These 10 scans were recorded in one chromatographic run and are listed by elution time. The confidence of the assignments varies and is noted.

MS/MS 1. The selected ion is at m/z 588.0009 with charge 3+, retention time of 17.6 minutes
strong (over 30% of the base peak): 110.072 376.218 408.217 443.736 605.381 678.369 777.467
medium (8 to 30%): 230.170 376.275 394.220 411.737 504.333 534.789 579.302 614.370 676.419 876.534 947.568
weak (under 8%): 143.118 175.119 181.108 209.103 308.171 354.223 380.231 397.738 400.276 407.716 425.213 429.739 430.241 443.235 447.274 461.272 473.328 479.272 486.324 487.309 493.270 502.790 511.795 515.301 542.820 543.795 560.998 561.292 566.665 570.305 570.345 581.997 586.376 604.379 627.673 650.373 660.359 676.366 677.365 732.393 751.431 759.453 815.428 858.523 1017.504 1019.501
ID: [TMT6plex]-M[Oxidation]TTVHAVTATQK[TMT6plex]
How sure: confident
Modified residues: a TMT 6/10/11-plex tag on the N-terminus, oxidation on M1 and a TMT 6/10/11-plex tag on K12 | Mass error: -2.9 ppm | Explained intensity: 80% | Bond coverage: 9 of 11 | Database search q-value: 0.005 | From protein: Glyceraldehyde-3-phosphate dehydrogenase (D7RF64) | Cleavage: one end was not made by the enzyme | Residues whose order the peaks leave open: M1-T3
Fragment assignments:
| m/z | ion |
|---|---|
| 110.07 | imm H |
| 408.22 | b5++ |
| 443.74 | b6++ |
| 678.37 | b4 |
| 777.47 | y5 |
| 605.38 | y3 |
| 676.42 | y4 |
| 614.37 | b4-CH4SO |
| 376.28 | y1 |
| 876.53 | y6 |
| 230.17 | whole tag |
| 504.33 | y2 |
| 534.79 | b8-H2O++ |
| 579.30 | b3 |
| 947.57 | y7 |
| 209.10 | int. HA |
| 493.27 | b7++ |
| 515.30 | b3-CH4SO |
| 650.37 | a4 |
| 660.36 | b4-H2O |
| 759.45 | y5-H2O |
| 543.80 | b8++ |
| 751.43 | b5-CH4SO |
| 487.31 | y2-NH3 |
| 582.00 | parent-H2O+++ |
| 486.32 | y2-H2O |
| 181.11 | int. HA-CO |
| 570.31 | b9-H2O++ |
| 542.82 | y8++ |
| 561.29 | b3-H2O |
| 380.23 | y5-H2O++ |
| 566.67 | parent-CH4SO+++ |
| 308.17 | int. VHA |
| 815.43 | b5 |
| 858.52 | y6-H2O |

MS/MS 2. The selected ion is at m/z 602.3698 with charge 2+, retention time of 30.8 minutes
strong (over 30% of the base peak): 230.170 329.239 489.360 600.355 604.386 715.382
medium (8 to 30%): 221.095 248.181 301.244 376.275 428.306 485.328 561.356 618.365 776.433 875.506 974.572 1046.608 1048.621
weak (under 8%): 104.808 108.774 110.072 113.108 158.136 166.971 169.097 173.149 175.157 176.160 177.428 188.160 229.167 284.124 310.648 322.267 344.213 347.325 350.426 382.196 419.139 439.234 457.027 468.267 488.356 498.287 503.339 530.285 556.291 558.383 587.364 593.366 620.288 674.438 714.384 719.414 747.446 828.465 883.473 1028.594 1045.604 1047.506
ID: [TMT6plex]-VVGN[Deamidated]N[Deamidated]LK[TMT6plex]
How sure: confident
Modified residues: a TMT 6/10/11-plex tag on the N-terminus, deamidation on N4, deamidation on N5 and a TMT 6/10/11-plex tag on K7 | Mass error: -2.1 ppm | Explained intensity: 66% | Bond coverage: 6 of 6 | From protein: Tropomyosin (A4URH3) | Residues whose order the peaks leave open: none
Fragment assignments:
| m/z | ion |
|---|---|
| 489.36 | y2 |
| 230.17 | whole tag |
| 715.38 | b5 |
| 600.36 | b4 |
| 329.24 | b1 |
| 604.39 | y3 |
| 376.28 | y1 |
| 301.24 | a1 |
| 875.51 | y6 |
| 428.31 | b2 |
| 776.43 | y5 |
| 485.33 | b3 |
| 593.37 | parent-H2O++ |
| 719.41 | y4 |
| 587.36 | y3-NH3 |
| 828.47 | b6 |

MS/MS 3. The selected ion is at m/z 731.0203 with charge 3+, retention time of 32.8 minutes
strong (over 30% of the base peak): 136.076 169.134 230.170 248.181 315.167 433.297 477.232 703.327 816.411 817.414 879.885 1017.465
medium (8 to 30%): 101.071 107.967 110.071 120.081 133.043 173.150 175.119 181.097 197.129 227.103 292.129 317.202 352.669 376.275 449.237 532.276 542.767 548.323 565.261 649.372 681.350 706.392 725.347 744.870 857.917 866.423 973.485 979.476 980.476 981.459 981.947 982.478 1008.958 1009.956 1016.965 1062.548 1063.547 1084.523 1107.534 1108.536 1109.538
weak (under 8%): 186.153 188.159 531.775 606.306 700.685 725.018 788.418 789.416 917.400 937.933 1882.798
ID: no reliable match

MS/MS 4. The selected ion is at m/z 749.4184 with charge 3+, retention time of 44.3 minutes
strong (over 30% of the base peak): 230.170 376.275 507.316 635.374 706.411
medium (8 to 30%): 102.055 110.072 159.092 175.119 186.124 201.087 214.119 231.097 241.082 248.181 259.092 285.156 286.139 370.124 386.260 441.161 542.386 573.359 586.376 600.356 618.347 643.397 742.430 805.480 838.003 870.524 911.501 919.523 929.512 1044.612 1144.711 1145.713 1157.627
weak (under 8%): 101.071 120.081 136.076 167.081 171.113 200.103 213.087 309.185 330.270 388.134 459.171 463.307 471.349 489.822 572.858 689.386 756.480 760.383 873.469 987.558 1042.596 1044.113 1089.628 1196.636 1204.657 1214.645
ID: EEEAIK[TMT6plex]LDGLNVAQMK[TMT6plex]
How sure: confident
Modified residues: a TMT 6/10/11-plex tag on K6 and a TMT 6/10/11-plex tag on K16 | Mass error: -2.7 ppm | Explained intensity: 77% | Bond coverage: 14 of 15 | From protein: Heat shock protein 83 (HSP90, A0AAF0YZZ3) | Residues whose order the peaks leave open: none
Fragment assignments:
| m/z | ion |
|---|---|
| 706.41 | y4 |
| 230.17 | whole tag |
| 376.28 | y1 |
| 507.32 | y2 |
| 635.37 | y3 |
| 241.08 | b2-H2O |
| 370.12 | b3-H2O |
| 441.16 | b4-H2O |
| 586.38 | int. K[TMT6plex]LD |
| 102.06 | a1 |
| 259.09 | b2 |
| 618.35 | y3-NH3 |
| 805.48 | y5 |
| 919.52 | y6 |
| 186.12 | int. NV-CO |
| 231.10 | a2 |
| 929.51 | b6 |
| 201.09 | int. EA |
| 838.00 | y11++ |
| 1157.63 | b8 |
| 214.12 | int. NV |
| 285.16 | int. GLN |
| 542.39 | int. AIK[TMT6plex] |
| 286.14 | int. LDG |
| 643.40 | int. K[TMT6plex]LDG |
| 911.50 | b6-H2O |
| 471.35 | int. IK[TMT6plex] |
| 459.17 | b4 |
| 388.13 | b3 |
| 689.39 | y4-NH3 |
| 1196.64 | b9-H2O |
| 171.11 | int. GL |
| 1089.63 | y8 |
| 1042.60 | b7 |
| 1214.65 | b9 |
| 101.07 | imm Q |
| 200.10 | int. AQ |
| 1204.66 | y9 |

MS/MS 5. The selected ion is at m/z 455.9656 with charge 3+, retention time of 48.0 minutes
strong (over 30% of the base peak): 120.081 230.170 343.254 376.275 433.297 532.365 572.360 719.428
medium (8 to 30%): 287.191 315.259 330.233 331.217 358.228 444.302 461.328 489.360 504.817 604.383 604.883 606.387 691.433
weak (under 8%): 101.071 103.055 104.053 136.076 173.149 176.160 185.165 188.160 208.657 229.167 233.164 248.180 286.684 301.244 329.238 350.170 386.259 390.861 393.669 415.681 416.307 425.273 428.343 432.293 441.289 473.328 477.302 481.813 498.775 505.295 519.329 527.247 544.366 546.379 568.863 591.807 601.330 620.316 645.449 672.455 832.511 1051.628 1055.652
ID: [TMT6plex]-TIQFIVGK[TMT6plex] at M+2
How sure: confident
Modified residues: a TMT 6/10/11-plex tag on the N-terminus and a TMT 6/10/11-plex tag on K8 | Explained intensity: 59% | Bond coverage: 7 of 7 | From protein: Carnitine O-acetyltransferase (A0A3S7SHI6) | Residues whose order the peaks leave open: none
Fragment assignments:
| m/z | ion |
|---|---|
| 120.08 | imm F |
| 433.30 | y2 |
| 572.36 | b3 |
| 532.37 | y3 |
| 376.28 | y1 |
| 230.17 | whole tag |
| 719.43 | b4 |
| 444.30 | b2 |
| 691.43 | a4 |
| 331.22 | b1 |
| 101.07 | imm Q |
| 544.37 | a3 |
| 832.51 | b5 |
| 645.45 | y4 |
| 416.31 | a2 |

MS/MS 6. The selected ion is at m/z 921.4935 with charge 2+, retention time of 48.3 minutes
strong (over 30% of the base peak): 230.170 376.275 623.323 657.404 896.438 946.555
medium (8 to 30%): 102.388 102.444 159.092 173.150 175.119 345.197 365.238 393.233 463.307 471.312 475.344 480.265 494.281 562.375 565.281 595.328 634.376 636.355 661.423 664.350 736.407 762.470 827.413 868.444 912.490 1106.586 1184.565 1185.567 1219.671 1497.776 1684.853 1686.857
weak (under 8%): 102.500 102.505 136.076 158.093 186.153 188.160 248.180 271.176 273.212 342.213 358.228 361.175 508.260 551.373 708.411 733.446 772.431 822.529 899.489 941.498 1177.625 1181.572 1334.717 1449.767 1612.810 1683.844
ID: [TMT6plex]-DYGVYLEDQGIALR at M+1
How sure: probable
Modified residues: a TMT 6/10/11-plex tag on the N-terminus | Explained intensity: 34% | Bond coverage: 8 of 13 | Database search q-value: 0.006 | From protein: thioredoxin-dependent peroxiredoxin (Prx4, A0A7G3WD95) | Residues whose order the peaks leave open: L6-E7, Q9-L13
Fragment assignments:
| m/z | ion |
|---|---|
| 230.17 | whole tag |
| 657.40 | y6 |
| 345.20 | b1 |
| 175.12 | y1 |
| 664.35 | b4 |
| 565.28 | b3 |
| 827.41 | b5 |
| 1185.57 | b8 iso1 |
| 1184.57 | b8 |
| 636.36 | a4 |
| 480.27 | a2 |
| 508.26 | b2 |
| 772.43 | y7 |
| 1177.63 | y10 |
| 136.08 | imm Y |
| 271.18 | y2-NH3 |
| 158.09 | y1-NH3 |
| 342.21 | y3-NH3 |

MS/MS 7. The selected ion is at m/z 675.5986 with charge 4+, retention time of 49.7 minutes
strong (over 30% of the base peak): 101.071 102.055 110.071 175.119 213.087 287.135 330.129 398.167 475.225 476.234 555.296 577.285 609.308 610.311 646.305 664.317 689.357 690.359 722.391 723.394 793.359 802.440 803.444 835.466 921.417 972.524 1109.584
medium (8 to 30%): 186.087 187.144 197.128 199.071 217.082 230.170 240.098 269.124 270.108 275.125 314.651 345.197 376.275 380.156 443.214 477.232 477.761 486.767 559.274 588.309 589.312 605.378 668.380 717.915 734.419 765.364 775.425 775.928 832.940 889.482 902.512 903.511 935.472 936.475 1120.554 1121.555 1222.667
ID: [TMT6plex]-DMTSEQLDDVLIHHTEIVFAR at M+1
How sure: confident
Modified residues: a TMT 6/10/11-plex tag on the N-terminus | Explained intensity: 50% | Bond coverage: 17 of 20 | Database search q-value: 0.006 | From protein: Sodium/potassium-transporting ATPase subunit alpha (R4VGQ9) | Residues whose order the peaks leave open: I17-A20
Fragment assignments:
| m/z | ion |
|---|---|
| 972.52 | y8 |
| 577.29 | b3 |
| 664.32 | b4 |
| 793.36 | b5 |
| 102.06 | imm E |
| 110.07 | imm H |
| 1109.58 | y9 |
| 646.31 | b4-H2O |
| 476.23 | b2 |
| 921.42 | b6 |
| 835.47 | y7 |
| 101.07 | imm Q |
| 175.12 | y1 |
| 555.30 | y9++ |
| 330.13 | int. DDV |
| 832.94 | y14++ |
| 230.17 | whole tag |
| 345.20 | b1 |
| 443.21 | int. LDDV |
| 889.48 | y15++ |
| 486.77 | y8++ |
| 765.36 | a5 |
| 668.38 | y11++ |
| 1222.67 | y10 |
| 559.27 | b3-H2O |
| 605.38 | y5 |
| 734.42 | y6 |
| 477.76 | y8-H2O++ |
| 775.93 | y13++ iso1 |
| 717.92 | y12++ |
| 775.43 | y13++ |

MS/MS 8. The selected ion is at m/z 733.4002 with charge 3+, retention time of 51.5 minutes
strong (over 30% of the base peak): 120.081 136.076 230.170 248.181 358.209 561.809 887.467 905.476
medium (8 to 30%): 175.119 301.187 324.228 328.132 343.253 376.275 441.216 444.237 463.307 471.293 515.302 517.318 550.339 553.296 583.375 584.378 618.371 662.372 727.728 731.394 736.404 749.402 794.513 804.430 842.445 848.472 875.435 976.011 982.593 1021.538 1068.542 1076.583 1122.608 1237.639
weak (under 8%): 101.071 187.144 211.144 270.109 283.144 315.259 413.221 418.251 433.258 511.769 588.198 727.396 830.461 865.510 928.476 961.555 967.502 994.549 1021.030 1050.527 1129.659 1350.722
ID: not identified

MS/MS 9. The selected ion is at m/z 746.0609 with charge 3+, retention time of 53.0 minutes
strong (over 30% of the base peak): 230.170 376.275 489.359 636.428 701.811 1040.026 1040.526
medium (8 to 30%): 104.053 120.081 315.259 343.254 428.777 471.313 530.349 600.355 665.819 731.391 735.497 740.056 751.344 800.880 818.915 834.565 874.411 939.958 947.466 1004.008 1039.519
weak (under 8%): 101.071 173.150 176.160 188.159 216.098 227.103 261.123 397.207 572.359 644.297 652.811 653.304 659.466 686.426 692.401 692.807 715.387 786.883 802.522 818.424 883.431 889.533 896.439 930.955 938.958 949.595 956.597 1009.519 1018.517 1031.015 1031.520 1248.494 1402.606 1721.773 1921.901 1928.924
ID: [TMT6plex]-LQEMSSQMTDVVFLK[TMT6plex] + a sodium ion in place of a proton (+21.982 Da) (site open)
How sure: probable
From protein: Thioredoxin (C4N5V0)
Fragment assignments:
| m/z | ion |
|---|---|
| 230.17 | whole tag |
| 376.28 | y1 |
| 636.43 | y3 |
| 489.36 | y2 |
| 834.57 | y5 |
| 343.25 | b1 |
| 600.36 | b3 |
| 735.50 | y4 |
| 947.47 | y14++ |
| 315.26 | a1 |
| 731.39 | b4 |
| 740.06 | parent-H2O+++ |
| 818.92 | y12++ |
| 104.05 | imm M |
| 120.08 | imm F |
| 471.31 | b2 |
| 938.96 | y14-NH3++ |
| 883.43 | y13++ |
| 818.42 | b5 |
| 101.07 | imm Q |
| 1402.61 | b10 |
| 572.36 | a3 |
| 216.10 | int. SQ |

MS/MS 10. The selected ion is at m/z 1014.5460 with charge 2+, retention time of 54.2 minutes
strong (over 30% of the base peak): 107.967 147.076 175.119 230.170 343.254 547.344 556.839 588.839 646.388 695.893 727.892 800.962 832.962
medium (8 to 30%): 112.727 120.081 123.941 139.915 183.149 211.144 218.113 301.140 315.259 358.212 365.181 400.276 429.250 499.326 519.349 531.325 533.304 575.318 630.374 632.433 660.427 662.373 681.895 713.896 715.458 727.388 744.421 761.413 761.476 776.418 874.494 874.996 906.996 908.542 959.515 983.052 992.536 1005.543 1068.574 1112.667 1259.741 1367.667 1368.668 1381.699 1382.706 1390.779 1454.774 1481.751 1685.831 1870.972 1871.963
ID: [TMT6plex]-LGFLTFC[Carbamidomethyl]PTN[Deamidated]LGTTVR at M+1
How sure: probable
Modified residues: a TMT 6/10/11-plex tag on the N-terminus, carbamidomethylation on C7 and deamidation on N10 | Explained intensity: 39% | Bond coverage: 11 of 15 | From protein: Arginine kinase (Q9NH48) | Residues whose order the peaks leave open: P8-T9, G12-V15
Fragment assignments:
| m/z | ion |
|---|---|
| 646.39 | y6 |
| 230.17 | whole tag |
| 547.34 | b3 |
| 343.25 | b1 |
| 175.12 | y1 |
| 1382.71 | b10 iso1 |
| 358.21 | y3-NH3 |
| 315.26 | a1 |
| 660.43 | b4 |
| 761.48 | b5 |
| 400.28 | b2 |
| 519.35 | a3 |
| 1068.57 | b7 |
| 1381.70 | b10 |
| 1368.67 | y12 iso1 |
| 959.52 | y9 |
| 1367.67 | y12 |
| 908.54 | b6 |
| 632.43 | a4 |
| 120.08 | imm F |
| 761.41 | y7 |
| 533.30 | y5 |

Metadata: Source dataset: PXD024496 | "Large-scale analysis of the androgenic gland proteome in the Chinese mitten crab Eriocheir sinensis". Sample species: Eriocheir sinensis. Proteome profiling of the androgenic gland of the Chinese mitten crab, part of a genome project that combined multiple omics to study sexual development. Androgenic gland samples from three crabs were analysed with no experimental groups. Sample details: material: androgenic gland. Proteins were cut into peptides with trypsin. Fragmentation: HCD; instrument: Q Exactive HF.